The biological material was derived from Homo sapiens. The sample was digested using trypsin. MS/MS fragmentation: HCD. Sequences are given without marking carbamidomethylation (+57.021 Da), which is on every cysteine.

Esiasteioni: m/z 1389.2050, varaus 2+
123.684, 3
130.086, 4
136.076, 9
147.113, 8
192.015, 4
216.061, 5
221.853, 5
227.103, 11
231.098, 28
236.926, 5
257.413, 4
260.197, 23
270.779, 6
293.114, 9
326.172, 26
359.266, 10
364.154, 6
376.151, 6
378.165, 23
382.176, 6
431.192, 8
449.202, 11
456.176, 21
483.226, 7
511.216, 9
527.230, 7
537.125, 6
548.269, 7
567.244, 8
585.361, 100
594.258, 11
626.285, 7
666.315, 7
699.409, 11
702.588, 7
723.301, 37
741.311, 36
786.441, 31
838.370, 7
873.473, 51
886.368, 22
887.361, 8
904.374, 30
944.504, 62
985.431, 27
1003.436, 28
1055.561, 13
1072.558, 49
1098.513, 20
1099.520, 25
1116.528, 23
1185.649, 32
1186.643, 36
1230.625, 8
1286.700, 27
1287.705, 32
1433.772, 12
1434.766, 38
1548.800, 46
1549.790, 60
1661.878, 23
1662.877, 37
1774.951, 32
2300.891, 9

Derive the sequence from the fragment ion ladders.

Precursor (2+) at m/z 1389.2050: neutral mass 2776.395 Da.

Beginning at water plus a proton (19.018), read the y ions from the C-terminus:
y1 147.113: +128.095 = K
y2 260.197: +113.084 = L/I
y3 359.266: +99.069 = V
y5 585.361: +226.095 = tentatively E + P, order unknown
y6 699.409: +114.048 = N
y7 786.441: +87.032 = S
y8 873.473: +87.032 = S
y9 944.504: +71.031 = A
y10 1072.558: +128.054 = Q
y11 1185.649: +113.091 = L/I
y12 1286.700: +101.051 = T
y13 1433.772: +147.072 = F
y14 1548.800: +115.028 = D
y15 1661.878: +113.078 = L/I
y16 1774.951: +113.073 = L/I
From: last y ion; to: whole peptide (MH+); difference: 1002.45 = residues not identified by this step

We read the b series from the N-terminus, starting from a proton (1.007):
b2 231.098: +230.091 = tentatively E + T, or M + V, order unknown
b3 378.165: +147.067 = F
b4 449.202: +71.037 = A
b6 741.311: +292.109 = tentatively E + Y, order unknown
b7 904.374: +163.063 = Y
b8 1003.436: +99.062 = V
b9 1116.528: +113.092 = L/I

Putting the steps together: (230.091 Da)FA(292.109 Da)YVLLDFTLQASSN(226.095 Da)VLK. This is not a full sequence. L stands for leucine or isoleucine, which have the same mass.

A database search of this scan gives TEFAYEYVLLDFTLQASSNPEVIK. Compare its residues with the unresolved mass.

230.091 = TE (calculated 230.090)
292.109 = YE (calculated 292.106)
226.095 = PE (calculated 226.095)
The whole peptide comes to 2776.385 Da, against 2776.395 measured.

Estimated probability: 99%
Interpreted peaks:
130.086: y1-NH3
136.076: imm(Y)
147.113: y1
227.103: int PE
231.098: b2
260.197: y2
293.114: int YE
326.172: int PEV
359.266: y3
364.154: int AYE
378.165: b3
382.176: int FAY
431.192: b4-H2O
449.202: b4
456.176: int YEY
511.216: int EFAY
585.361: y5
594.258: b5-H2O
699.409: y6
723.301: b6-H2O
741.311: b6
786.441: y7
873.473: y8
886.368: b7-H2O
904.374: b7
944.504: y9
985.431: b8-H2O
1003.436: b8
1072.558: y10
1098.513: b9-H2O
1099.520: b9-H2O isotope
1116.528: b9
1185.649: y11
1186.643: y11 isotope
1286.700: y12
1287.705: y12 isotope
1433.772: y13
1548.800: y14
1549.790: y14 isotope
1661.878: y15
1662.877: y15 isotope
1774.951: y16